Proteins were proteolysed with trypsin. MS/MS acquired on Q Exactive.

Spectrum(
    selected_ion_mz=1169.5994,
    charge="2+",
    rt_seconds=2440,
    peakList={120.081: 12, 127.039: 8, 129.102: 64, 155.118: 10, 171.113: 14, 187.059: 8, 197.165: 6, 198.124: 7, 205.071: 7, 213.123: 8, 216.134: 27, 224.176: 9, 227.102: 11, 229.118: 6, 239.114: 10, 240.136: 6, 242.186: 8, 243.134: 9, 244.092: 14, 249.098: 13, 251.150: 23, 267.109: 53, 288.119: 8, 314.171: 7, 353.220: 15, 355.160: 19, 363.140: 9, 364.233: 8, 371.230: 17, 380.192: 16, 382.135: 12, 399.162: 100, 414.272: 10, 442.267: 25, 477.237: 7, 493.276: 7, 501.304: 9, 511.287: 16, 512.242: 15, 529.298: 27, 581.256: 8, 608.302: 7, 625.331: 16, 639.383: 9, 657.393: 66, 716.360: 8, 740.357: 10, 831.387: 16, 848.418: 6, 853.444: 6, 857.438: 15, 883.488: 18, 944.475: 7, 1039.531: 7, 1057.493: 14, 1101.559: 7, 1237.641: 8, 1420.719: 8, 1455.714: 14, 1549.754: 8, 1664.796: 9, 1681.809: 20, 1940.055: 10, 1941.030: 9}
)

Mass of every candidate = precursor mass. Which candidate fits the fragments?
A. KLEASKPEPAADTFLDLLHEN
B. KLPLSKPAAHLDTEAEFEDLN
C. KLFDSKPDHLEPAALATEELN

A (KLEASKPEPAADTFLDLLHEN). Ion matches (b and y): 17 for A, 1 for B and 1 for C.

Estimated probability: 0.99
Annotated peaks: [(399.162, "y3"), (512.242, "y4"), (625.331, "y5"), (740.357, "y6"), (853.444, "y7"), (1101.559, "y9"), (1455.714, "y13"), (1681.809, "y15"), (242.186, "b2"), (371.230, "b3"), (442.267, "b4"), (529.298, "b5"), (657.393, "b6"), (883.488, "b8"), (1237.641, "b12"), (857.438, "b16++"), (1940.055, "b18"), (244.092, "y2-H2O"), (382.135, "y3-NH3"), (608.302, "y5-NH3"), (1664.796, "y15-NH3"), (224.176, "b2-H2O"), (353.220, "b3-H2O"), (511.287, "b5-H2O"), (639.383, "b6-H2O"), (414.272, "a4"), (501.304, "a5"), (198.124, "internal-SK-H2O"), (216.134, "internal-SK"), (227.102, "internal-PE"), (229.118, "internal-LD"), (239.114, "internal-HE-CO"), (240.136, "internal-PAA"), (243.134, "internal-LE"), (249.098, "internal-HE-H2O"), (251.150, "internal-LH"), (267.109, "internal-HE"), (288.119, "internal-EAS"), (314.171, "internal-LEA"), (355.160, "internal-PAAD"), (364.233, "internal-LLH"), (380.192, "internal-LHE"), (477.237, "internal-DTFL"), (493.276, "internal-LLHE"), (581.256, "internal-PEPAAD"), (120.081, "imm(F)")]